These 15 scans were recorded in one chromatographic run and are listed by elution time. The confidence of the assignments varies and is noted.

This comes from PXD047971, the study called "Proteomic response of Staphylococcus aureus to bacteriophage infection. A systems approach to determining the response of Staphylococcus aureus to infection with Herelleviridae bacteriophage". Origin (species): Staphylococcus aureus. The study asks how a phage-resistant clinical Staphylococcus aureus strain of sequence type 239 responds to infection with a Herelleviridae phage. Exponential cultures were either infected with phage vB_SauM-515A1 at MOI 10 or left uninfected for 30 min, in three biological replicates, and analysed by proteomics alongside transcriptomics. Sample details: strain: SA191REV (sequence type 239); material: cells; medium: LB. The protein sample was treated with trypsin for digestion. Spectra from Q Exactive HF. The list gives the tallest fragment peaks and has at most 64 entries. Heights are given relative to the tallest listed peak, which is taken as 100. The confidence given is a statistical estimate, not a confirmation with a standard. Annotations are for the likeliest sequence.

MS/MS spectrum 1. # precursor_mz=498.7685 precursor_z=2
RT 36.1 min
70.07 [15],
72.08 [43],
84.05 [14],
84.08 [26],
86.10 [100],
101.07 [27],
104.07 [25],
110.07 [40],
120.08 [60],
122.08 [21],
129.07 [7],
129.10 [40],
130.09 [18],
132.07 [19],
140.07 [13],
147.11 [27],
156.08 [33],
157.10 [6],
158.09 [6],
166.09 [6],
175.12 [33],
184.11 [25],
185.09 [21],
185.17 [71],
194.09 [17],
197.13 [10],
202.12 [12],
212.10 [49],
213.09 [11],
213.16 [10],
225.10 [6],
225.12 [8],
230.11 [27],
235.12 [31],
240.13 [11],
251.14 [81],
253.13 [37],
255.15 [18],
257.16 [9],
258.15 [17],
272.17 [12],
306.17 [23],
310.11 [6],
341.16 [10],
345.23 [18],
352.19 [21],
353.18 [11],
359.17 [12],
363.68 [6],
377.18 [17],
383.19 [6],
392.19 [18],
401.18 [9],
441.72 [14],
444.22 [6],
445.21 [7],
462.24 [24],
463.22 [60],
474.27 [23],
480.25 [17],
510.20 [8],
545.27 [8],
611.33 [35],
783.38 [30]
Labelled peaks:
m/z 72.08: immonium V
m/z 84.05: immonium E-18
m/z 86.10: immonium L/I
m/z 110.07: immonium H
m/z 158.09: y1-17
m/z 175.12: y1
m/z 185.17: a2
m/z 213.16: b2
m/z 257.16: y2-17
m/z 306.17: y5^2
m/z 310.11: int(GDH)
m/z 345.23: y3
m/z 363.68: y6^2
m/z 383.19: y7-18^2
m/z 392.19: y7^2
m/z 441.72: y8^2
m/z 474.27: y4
m/z 611.33: y5
m/z 783.38: y7
Leading candidate: LVGDHEAVR picked at isotope +1 99%
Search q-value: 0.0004

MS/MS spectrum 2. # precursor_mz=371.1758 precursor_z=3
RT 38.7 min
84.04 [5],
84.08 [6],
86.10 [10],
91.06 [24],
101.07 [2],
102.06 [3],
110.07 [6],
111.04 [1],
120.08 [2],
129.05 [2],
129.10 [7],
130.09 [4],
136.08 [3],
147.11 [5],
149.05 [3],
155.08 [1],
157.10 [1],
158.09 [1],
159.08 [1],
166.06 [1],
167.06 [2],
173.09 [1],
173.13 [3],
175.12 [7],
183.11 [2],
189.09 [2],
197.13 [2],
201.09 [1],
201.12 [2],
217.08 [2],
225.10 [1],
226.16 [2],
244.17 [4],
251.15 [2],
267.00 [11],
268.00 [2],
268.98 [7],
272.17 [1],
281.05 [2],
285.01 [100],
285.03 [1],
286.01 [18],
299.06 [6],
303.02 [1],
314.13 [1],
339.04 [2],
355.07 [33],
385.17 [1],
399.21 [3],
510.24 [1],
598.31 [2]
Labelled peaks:
m/z 84.04: immonium E-18
m/z 101.07: immonium Q
m/z 102.06: immonium E
m/z 110.07: immonium H
m/z 157.10: a2
m/z 158.09: y1-17
m/z 175.12: y1
m/z 314.13: b3
m/z 385.17: b4
m/z 399.21: y3
m/z 510.24: y4-17
m/z 598.31: y5
Leading candidate: PSEAEAQSHR 75%; alternatively something else 25%

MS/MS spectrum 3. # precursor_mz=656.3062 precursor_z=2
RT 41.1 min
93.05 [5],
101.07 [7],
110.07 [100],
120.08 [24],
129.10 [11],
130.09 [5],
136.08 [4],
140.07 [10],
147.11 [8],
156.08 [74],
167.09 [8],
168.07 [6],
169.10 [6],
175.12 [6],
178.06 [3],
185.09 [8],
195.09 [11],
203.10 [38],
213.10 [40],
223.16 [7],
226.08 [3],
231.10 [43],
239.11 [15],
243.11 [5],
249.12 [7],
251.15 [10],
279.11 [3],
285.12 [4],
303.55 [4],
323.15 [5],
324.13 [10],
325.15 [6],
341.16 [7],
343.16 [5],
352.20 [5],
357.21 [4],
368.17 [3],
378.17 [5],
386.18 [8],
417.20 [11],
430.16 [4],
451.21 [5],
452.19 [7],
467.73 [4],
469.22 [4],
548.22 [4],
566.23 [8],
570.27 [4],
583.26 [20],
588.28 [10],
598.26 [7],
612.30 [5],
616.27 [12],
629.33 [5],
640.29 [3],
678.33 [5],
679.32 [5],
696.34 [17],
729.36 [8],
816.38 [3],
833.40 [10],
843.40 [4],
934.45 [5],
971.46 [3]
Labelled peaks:
m/z 101.07: immonium Q
m/z 110.07: immonium H
m/z 120.08: immonium F
m/z 156.08: y1
m/z 195.09: y2-18
m/z 203.10: a2
m/z 213.10: y2
m/z 223.16: int(HI-28)
m/z 231.10: b2
m/z 239.11: int(TH)
m/z 243.11: int(NQ)
m/z 249.12: int(FT)
m/z 251.15: int(HI)
m/z 323.15: y3-18
m/z 324.13: y3-17
m/z 341.16: y3
m/z 352.20: int(THI)
m/z 368.17: int(FTH-18)
m/z 378.17: b3
m/z 386.18: int(FTH)
m/z 417.20: y7^2
m/z 451.21: y4-18
m/z 452.19: y4-17
m/z 467.73: y8^2
m/z 469.22: y4
m/z 566.23: y5-17
m/z 583.26: y5
m/z 588.28: a5
m/z 598.26: b5-18
m/z 616.27: b5
m/z 679.32: y6-17
m/z 696.34: y6
m/z 729.36: b6
m/z 816.38: y7-17
m/z 833.40: y7
m/z 843.40: b7
m/z 934.45: y8
m/z 971.46: b8
Leading candidate: TEFTHINQQGH 99%
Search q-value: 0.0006 | Specificity: one end was not made by the enzyme

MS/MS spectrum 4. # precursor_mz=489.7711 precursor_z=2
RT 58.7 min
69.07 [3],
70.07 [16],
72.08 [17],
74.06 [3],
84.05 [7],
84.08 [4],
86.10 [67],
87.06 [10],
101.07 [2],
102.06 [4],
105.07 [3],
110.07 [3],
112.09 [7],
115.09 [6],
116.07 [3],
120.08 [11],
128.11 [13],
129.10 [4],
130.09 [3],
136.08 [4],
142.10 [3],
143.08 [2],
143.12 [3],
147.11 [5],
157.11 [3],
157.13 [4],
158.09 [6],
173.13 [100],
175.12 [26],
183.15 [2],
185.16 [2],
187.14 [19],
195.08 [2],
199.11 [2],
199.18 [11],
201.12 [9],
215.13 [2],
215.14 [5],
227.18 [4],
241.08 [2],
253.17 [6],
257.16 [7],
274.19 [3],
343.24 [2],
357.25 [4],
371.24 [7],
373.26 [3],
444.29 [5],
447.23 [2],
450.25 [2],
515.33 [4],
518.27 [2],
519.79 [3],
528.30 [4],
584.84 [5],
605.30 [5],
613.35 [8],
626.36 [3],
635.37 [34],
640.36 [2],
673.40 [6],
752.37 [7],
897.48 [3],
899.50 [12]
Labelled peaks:
m/z 86.10: immonium L/I
m/z 112.09: immonium R-17
m/z 120.08: immonium F
m/z 157.11: y1-18
m/z 158.09: y1-17
m/z 175.12: y1
m/z 199.18: a2
m/z 227.18: b2
m/z 447.23: y5
m/z 518.27: y6
m/z 605.30: y7
m/z 752.37: y8
Leading candidate: ILFSASGGAR 80%; alternatively something else 20%

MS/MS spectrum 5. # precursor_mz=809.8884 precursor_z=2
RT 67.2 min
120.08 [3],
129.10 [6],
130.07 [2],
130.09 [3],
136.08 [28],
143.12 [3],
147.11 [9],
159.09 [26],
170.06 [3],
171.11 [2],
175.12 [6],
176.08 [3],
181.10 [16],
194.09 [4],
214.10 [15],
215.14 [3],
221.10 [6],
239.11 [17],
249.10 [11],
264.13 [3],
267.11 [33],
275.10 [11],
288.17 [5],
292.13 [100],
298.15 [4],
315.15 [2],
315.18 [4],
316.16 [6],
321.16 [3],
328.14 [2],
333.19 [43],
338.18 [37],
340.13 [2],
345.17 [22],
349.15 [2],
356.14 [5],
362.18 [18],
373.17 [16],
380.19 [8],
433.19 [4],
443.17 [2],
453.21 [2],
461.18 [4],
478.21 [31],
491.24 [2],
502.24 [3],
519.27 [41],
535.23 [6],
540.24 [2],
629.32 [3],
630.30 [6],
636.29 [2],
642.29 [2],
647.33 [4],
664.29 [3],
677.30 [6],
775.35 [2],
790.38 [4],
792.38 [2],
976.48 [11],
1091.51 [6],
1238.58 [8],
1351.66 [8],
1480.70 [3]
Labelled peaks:
m/z 120.08: immonium F
m/z 136.08: immonium Y
m/z 175.12: y1
m/z 239.11: a2
m/z 249.10: b2-18
m/z 267.11: b2
m/z 321.16: y2-17
m/z 338.18: y2
m/z 340.13: int(HSD)
m/z 362.18: b3-18
m/z 380.19: b3
m/z 453.21: y3
m/z 540.24: y4
m/z 642.29: b5
m/z 677.30: y5
m/z 790.38: y6
m/z 976.48: y8
m/z 1091.51: y9
m/z 1238.58: y10
m/z 1351.66: y11
m/z 1480.70: y12
Leading candidate: HEIFDSVIHSDYR picked at isotope +1 99%
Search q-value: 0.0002

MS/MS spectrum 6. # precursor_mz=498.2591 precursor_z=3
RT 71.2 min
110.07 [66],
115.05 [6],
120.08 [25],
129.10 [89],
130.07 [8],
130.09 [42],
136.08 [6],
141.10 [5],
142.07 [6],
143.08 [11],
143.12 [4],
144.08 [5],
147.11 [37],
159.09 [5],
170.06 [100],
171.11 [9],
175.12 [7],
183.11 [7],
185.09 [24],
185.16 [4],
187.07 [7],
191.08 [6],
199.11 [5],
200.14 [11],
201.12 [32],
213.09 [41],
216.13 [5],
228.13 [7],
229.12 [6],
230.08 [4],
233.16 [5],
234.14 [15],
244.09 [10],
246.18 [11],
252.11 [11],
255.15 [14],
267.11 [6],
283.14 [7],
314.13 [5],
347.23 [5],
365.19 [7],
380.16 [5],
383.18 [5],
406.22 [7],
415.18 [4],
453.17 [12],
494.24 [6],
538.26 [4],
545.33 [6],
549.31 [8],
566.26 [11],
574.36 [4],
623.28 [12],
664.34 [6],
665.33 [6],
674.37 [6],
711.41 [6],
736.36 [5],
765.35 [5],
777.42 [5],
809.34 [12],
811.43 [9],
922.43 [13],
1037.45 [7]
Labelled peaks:
m/z 110.07: immonium H
m/z 129.10: y1-18
m/z 130.09: y1-17
m/z 147.11: y1
m/z 185.09: a2
m/z 213.09: b2
m/z 244.09: int(GEG)
m/z 246.18: y2
m/z 406.22: y7^2
m/z 415.18: int(DIGE)
m/z 453.17: int(HEGE)
m/z 545.33: y5
m/z 674.37: y6
m/z 811.43: y7
Leading candidate: PDIGEGIHEGEIVK 90%
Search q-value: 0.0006 | Specificity: one end was not made by the enzyme

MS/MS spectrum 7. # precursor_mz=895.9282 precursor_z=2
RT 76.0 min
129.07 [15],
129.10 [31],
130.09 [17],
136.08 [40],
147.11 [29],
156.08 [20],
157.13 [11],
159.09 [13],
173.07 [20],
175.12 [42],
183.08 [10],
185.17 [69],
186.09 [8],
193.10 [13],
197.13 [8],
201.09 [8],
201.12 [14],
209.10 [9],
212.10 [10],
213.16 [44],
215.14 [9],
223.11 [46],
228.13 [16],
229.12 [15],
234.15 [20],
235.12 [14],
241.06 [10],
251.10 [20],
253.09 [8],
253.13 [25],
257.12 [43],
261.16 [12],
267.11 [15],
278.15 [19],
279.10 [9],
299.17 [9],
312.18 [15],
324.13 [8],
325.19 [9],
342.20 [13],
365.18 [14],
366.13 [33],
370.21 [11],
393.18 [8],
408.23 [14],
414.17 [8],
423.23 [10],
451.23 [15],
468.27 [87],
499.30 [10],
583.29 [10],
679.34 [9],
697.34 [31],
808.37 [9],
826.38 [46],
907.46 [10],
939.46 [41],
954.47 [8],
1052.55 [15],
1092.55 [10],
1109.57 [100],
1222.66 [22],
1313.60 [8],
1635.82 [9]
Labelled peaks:
m/z 129.10: y1-18
m/z 130.09: y1-17
m/z 147.11: y1
m/z 159.09: immonium W
m/z 228.13: b2
m/z 234.15: y2
m/z 299.17: b3
m/z 365.18: y3
m/z 1313.60: b11
Leading candidate: VQAHDFTWQAEIMSK 60%; alternatively something else 40%

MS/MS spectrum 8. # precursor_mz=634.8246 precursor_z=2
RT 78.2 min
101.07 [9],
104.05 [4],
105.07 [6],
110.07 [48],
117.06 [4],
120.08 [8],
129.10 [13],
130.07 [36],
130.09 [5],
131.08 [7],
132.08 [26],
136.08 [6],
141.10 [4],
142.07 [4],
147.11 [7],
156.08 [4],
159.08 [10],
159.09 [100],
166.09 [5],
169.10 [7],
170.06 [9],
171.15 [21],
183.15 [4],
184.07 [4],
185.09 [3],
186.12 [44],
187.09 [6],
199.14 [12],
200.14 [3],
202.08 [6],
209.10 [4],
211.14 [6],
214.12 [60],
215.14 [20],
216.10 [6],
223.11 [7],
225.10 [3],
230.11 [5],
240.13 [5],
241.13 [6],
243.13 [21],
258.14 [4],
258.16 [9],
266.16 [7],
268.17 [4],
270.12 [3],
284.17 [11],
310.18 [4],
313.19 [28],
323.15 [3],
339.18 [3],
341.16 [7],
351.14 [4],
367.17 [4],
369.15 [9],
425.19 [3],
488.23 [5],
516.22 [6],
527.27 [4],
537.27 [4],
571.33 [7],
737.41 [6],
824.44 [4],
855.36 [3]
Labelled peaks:
m/z 104.05: immonium M
m/z 110.07: immonium H
m/z 129.10: y1-18
m/z 130.09: y1-17
m/z 147.11: y1
m/z 159.09: immonium W
m/z 215.14: a2
m/z 243.13: b2
m/z 266.16: y2-18
m/z 268.17: int(PLG)
m/z 284.17: y2
m/z 527.27: y4
m/z 737.41: y6
m/z 824.44: y7
Leading candidate: IEMASPLGWHK 75%; alternatively something else 25%

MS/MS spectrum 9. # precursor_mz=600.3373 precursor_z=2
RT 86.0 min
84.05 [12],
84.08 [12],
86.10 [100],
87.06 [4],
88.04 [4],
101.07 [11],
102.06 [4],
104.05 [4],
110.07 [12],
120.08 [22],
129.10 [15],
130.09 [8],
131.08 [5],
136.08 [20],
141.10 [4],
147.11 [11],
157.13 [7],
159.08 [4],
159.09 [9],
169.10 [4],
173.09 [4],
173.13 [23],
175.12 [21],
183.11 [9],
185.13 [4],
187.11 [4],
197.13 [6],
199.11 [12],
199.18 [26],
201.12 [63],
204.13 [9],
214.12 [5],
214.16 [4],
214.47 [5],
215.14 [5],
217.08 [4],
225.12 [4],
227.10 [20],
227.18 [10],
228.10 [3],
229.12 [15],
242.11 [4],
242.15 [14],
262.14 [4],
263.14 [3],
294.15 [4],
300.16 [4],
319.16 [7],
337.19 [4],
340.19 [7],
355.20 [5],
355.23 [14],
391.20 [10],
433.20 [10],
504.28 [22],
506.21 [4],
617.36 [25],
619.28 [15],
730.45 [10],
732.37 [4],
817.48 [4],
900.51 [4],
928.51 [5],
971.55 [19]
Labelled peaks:
m/z 84.05: immonium E-18
m/z 86.10: immonium L/I
m/z 88.04: a1
m/z 102.06: immonium E
m/z 157.13: int(LA-28)
m/z 175.12: y1
m/z 185.13: int(LA)
m/z 199.18: int(LI-28)
m/z 201.12: a2
m/z 217.08: int(SE)
m/z 227.18: int(LI)
m/z 229.12: b2
m/z 242.11: int(AT(-18.01)S)
m/z 300.16: b3
m/z 355.20: int(LAT(-18.01)S)
m/z 391.20: y3
m/z 504.28: y4
m/z 617.36: y5
m/z 730.45: y6
m/z 817.48: y7
m/z 900.51: y8
m/z 971.55: y9
Leading candidate: DLAT(-18.01)SLIISER 90%
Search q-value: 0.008

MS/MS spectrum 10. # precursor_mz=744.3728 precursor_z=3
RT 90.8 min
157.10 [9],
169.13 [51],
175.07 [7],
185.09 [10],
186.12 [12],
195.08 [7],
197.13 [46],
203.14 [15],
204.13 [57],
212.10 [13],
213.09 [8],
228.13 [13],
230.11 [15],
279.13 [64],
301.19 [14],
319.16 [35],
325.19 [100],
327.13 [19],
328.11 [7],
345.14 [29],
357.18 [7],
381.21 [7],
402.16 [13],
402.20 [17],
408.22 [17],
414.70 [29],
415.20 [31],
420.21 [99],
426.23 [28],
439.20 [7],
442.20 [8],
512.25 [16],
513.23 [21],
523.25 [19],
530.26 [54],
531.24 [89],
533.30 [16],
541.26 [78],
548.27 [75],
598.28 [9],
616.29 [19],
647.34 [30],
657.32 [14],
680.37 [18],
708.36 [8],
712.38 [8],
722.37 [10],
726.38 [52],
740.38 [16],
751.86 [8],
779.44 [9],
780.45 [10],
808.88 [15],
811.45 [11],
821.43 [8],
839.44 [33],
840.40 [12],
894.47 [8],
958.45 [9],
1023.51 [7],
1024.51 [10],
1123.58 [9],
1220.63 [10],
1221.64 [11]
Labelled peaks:
m/z 157.10: a2
m/z 185.09: b2
m/z 203.14: y2
m/z 712.38: y7-17
m/z 751.86: b15^2
m/z 808.88: b16^2
m/z 840.40: b9
m/z 958.45: b19^2
Leading candidate: SPFGGGVHTPELHADNLEGILA 80%; alternatively something else 20%

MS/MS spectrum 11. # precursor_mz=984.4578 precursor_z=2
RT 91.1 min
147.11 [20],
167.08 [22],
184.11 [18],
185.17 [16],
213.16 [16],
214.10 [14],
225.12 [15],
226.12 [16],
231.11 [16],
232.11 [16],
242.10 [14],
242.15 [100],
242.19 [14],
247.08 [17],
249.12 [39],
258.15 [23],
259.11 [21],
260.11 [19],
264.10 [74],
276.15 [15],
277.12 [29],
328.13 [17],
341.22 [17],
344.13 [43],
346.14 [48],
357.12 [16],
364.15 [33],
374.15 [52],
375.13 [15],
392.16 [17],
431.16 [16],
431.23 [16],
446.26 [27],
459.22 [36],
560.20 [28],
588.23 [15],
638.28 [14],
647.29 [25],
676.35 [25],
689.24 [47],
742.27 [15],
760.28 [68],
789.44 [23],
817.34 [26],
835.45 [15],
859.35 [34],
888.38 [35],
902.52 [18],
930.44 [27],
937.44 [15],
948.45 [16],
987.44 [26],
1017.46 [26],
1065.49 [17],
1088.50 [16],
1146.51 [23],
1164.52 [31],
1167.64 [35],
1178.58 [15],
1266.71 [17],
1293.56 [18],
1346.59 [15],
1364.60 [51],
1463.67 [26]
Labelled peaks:
m/z 247.08: y2-17
m/z 249.12: a2
m/z 259.11: b2-18
m/z 264.10: y2
m/z 277.12: b2
m/z 341.22: int(VLQ)
m/z 344.13: int(PMD)
m/z 346.14: b3-18
m/z 364.15: b3
m/z 374.15: y3-18
m/z 375.13: y3-17
m/z 392.16: y3
m/z 431.16: int(PMDS)
m/z 459.22: b4-18
m/z 560.20: int(PMDSE)
m/z 638.28: b11-18^2
m/z 647.29: b11^2
m/z 689.24: int(PMDSEE)
m/z 930.44: b8-18
m/z 948.45: b8
m/z 1017.46: b9-18
m/z 1146.51: b10-18
m/z 1164.52: b10
m/z 1293.56: b11
m/z 1346.59: b12-18
m/z 1364.60: b12
m/z 1463.67: b13
Leading candidate: EFSLKPMDSEEAVLQMN 99%
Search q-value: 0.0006 | Specificity: one end was not made by the enzyme

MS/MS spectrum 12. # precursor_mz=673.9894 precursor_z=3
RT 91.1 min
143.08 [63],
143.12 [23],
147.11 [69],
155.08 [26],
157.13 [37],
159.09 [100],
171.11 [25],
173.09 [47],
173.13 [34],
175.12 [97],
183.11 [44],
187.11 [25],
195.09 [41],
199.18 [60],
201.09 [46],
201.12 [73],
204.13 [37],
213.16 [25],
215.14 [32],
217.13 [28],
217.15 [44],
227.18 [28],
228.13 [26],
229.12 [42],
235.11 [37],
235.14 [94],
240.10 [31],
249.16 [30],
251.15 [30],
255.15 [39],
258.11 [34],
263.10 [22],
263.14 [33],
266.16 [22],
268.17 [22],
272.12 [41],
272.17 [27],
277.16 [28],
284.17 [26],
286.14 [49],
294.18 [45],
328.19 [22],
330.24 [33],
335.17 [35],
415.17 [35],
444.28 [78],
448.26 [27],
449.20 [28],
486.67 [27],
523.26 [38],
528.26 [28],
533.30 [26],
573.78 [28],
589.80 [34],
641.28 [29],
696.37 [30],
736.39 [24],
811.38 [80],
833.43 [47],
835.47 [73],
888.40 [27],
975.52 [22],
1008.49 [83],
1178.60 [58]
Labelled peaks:
m/z 159.09: immonium W
m/z 175.12: y1
m/z 235.14: a2
m/z 263.14: b2
m/z 533.30: y5
m/z 589.80: y10^2
m/z 696.37: y6
m/z 833.43: y7
m/z 1178.60: y10
Leading candidate: YVYDWNPFTHYATSVR picked at isotope +1 85%; alternatively something else 15%
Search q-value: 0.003

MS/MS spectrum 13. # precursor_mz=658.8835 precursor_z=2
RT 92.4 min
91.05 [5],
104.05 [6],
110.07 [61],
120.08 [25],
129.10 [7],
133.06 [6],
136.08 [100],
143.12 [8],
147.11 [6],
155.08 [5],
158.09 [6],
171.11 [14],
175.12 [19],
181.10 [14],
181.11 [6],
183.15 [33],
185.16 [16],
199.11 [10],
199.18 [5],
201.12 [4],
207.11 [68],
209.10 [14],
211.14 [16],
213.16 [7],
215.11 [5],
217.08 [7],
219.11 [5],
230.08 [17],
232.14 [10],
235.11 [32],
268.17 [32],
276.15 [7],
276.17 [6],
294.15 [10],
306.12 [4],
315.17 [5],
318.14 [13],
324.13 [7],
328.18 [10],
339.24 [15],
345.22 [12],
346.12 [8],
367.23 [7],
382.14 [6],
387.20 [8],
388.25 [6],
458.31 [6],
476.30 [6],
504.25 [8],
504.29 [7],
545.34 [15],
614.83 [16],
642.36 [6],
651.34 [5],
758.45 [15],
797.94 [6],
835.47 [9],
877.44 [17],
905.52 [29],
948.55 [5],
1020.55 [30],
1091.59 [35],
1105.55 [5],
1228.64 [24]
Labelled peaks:
m/z 129.10: y1-18
m/z 136.08: immonium Y
m/z 143.12: a2
m/z 147.11: y1
m/z 171.11: b2
m/z 268.17: b3
m/z 388.25: y4
m/z 835.47: y8
m/z 948.55: y9
Leading candidate: GIPTIGNYIGALK 80%; alternatively something else 20%

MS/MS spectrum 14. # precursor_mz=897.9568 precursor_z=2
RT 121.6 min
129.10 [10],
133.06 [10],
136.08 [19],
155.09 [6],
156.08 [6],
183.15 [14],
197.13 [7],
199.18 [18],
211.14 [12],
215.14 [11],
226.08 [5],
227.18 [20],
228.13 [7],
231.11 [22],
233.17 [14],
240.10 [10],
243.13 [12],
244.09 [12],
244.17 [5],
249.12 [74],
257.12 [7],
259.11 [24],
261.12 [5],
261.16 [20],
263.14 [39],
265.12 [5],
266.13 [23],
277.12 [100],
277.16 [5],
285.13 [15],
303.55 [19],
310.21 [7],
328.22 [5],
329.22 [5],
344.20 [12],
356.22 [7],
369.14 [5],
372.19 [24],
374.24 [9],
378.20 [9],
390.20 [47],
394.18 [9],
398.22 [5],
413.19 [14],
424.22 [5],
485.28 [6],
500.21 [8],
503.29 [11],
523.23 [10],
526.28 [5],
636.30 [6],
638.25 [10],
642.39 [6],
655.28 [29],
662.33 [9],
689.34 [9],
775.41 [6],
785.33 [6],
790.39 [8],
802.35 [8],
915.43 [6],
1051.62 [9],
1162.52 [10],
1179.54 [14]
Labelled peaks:
m/z 133.06: y1
m/z 136.08: immonium Y
m/z 197.13: int(LT-18)
m/z 199.18: int(IL-28)
m/z 215.14: int(LT)
m/z 227.18: int(IL)
m/z 233.17: int(FI-28)
m/z 244.09: y2-18
m/z 249.12: a2
m/z 257.12: int(QQ)
m/z 259.11: b2-18
m/z 261.16: int(FI)
m/z 265.12: int(TY)
m/z 266.13: int(HQ)
m/z 277.12: b2
m/z 277.16: int(YL)
m/z 285.13: int(FH)
m/z 310.21: int(LLT-18)
m/z 328.22: int(LLT)
m/z 372.19: b3-18
m/z 374.24: int(FIL)
m/z 378.20: int(LTY)
m/z 390.20: b3
m/z 394.18: int(HQQ)
m/z 398.22: int(LFH)
m/z 413.19: int(FHQ)
m/z 424.22: int(YLF)
m/z 485.28: b4-18
m/z 500.21: y4-18
m/z 503.29: b4
m/z 523.23: int(HQQE)
m/z 526.28: int(LFHQ)
m/z 638.25: y5-17
m/z 655.28: y5
m/z 785.33: y6-17
m/z 802.35: y6
m/z 915.43: y7
m/z 1162.52: y9-17
m/z 1179.54: y9
Leading candidate: EFILLTYLFHQQEN 99%
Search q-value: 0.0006 | Specificity: one end was not made by the enzyme

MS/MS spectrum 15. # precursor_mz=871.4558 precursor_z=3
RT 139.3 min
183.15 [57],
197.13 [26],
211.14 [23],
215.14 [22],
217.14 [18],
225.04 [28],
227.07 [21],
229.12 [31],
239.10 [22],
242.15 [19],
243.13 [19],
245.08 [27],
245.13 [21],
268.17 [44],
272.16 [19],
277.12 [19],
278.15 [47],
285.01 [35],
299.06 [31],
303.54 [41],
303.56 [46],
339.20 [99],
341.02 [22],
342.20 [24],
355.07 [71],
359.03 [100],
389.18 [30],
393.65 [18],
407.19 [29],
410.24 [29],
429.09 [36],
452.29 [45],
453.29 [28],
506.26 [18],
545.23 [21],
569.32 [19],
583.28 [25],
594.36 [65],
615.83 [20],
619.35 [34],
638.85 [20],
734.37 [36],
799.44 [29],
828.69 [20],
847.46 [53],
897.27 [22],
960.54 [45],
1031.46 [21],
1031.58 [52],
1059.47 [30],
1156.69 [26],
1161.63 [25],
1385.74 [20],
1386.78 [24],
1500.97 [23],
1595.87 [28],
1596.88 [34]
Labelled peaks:
m/z 242.15: int(IGA)
m/z 268.17: int(PIG)
m/z 278.15: y2
m/z 339.20: int(PIQ)
m/z 342.20: int(IID)
m/z 389.18: y3-18
m/z 407.19: y3
m/z 410.24: int(APIQ)
m/z 452.29: int(PIQL)
m/z 506.26: y4
m/z 583.28: int(PIGAED)
m/z 594.36: b6
m/z 619.35: y5
m/z 734.37: y6
m/z 847.46: y7
m/z 960.54: y8
m/z 1031.58: y9
Leading candidate: AAPIQLPIGAEDEFEAIIDLVEMK 90%
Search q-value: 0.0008 | Specificity: one end was not made by the enzyme